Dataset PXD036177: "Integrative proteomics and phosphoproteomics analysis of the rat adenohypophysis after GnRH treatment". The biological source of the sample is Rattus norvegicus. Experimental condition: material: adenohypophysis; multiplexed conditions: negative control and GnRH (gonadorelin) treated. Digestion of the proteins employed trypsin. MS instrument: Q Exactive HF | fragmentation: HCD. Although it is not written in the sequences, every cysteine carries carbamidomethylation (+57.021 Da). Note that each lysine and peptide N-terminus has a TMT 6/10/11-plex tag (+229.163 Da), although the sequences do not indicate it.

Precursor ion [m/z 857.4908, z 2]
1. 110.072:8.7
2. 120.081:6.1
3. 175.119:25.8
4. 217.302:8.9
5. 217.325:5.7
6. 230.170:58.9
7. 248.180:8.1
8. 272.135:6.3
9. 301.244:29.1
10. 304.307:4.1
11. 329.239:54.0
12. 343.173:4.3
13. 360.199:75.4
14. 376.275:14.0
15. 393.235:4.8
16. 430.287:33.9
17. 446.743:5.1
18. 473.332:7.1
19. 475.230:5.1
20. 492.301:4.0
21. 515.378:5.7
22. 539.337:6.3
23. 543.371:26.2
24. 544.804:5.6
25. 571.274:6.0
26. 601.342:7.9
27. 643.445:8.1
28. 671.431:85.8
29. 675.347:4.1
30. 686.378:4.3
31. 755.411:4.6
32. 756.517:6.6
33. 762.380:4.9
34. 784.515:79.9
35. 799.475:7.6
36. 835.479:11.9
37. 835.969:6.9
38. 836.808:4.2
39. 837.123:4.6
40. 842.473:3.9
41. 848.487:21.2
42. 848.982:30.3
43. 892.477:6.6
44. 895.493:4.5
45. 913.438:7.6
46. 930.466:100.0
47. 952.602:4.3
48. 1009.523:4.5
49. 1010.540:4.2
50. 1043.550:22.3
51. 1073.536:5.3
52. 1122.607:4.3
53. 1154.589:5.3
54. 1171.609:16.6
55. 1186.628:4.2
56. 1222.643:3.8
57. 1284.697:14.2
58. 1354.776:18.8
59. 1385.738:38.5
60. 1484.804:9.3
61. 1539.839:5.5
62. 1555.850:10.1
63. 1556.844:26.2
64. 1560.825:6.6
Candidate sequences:
* VTLQIPASSLDANR - 99%
PTMs: only the fixed ones
Formula: C71[13C]4H129N20[15N]O24
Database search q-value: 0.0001
Taxon: Rattus norvegicus
Order not shown by the fragments: P6-A7, S9-L10, A12-N13
Peaks accounted for:
1. 110.072:8.7 (unassigned)
2. 120.081:6.1 (unassigned)
3. 175.119:25.8 (y1)
4. 217.302:8.9 (unassigned)
5. 217.325:5.7 (unassigned)
6. 230.170:58.9 (tag ion)
7. 248.180:8.1 (unassigned)
8. 272.135:6.3 (y2-NH3)
9. 301.244:29.1 (a1)
10. 304.307:4.1 (unassigned)
11. 329.239:54.0 (b1)
12. 343.173:4.3 (y3-NH3)
13. 360.199:75.4 (y3)
14. 376.275:14.0 (unassigned)
15. 393.235:4.8 (unassigned)
16. 430.287:33.9 (b2)
17. 446.743:5.1 (unassigned)
18. 473.332:7.1 (unassigned)
19. 475.230:5.1 (y4)
20. 492.301:4.0 (unassigned)
21. 515.378:5.7 (a3)
22. 539.337:6.3 (unassigned)
23. 543.371:26.2 (b3)
24. 544.804:5.6 (unassigned)
25. 571.274:6.0 (int. PASSLD)
26. 601.342:7.9 (unassigned)
27. 643.445:8.1 (unassigned)
28. 671.431:85.8 (b4)
29. 675.347:4.1 (y6)
30. 686.378:4.3 (unassigned)
31. 755.411:4.6 (unassigned)
32. 756.517:6.6 (a5)
33. 762.380:4.9 (y7)
34. 784.515:79.9 (b5)
35. 799.475:7.6 (unassigned)
36. 835.479:11.9 (unassigned)
37. 835.969:6.9 (unassigned)
38. 836.808:4.2 (unassigned)
39. 837.123:4.6 (unassigned)
40. 842.473:3.9 (unassigned)
41. 848.487:21.2 (p-H2O++)
42. 848.982:30.3 (p-NH3++)
43. 892.477:6.6 (unassigned)
44. 895.493:4.5 (unassigned)
45. 913.438:7.6 (y9-NH3)
46. 930.466:100.0 (y9)
47. 952.602:4.3 (b7)
48. 1009.523:4.5 (unassigned)
49. 1010.540:4.2 (unassigned)
50. 1043.550:22.3 (y10)
51. 1073.536:5.3 (unassigned)
52. 1122.607:4.3 (unassigned)
53. 1154.589:5.3 (y11-NH3)
54. 1171.609:16.6 (y11)
55. 1186.628:4.2 (unassigned)
56. 1222.643:3.8 (unassigned)
57. 1284.697:14.2 (y12)
58. 1354.776:18.8 (b11)
59. 1385.738:38.5 (y13)
60. 1484.804:9.3 (unassigned)
61. 1539.839:5.5 (unassigned)
62. 1555.850:10.1 (unassigned)
63. 1556.844:26.2 (unassigned)
64. 1560.825:6.6 (unassigned)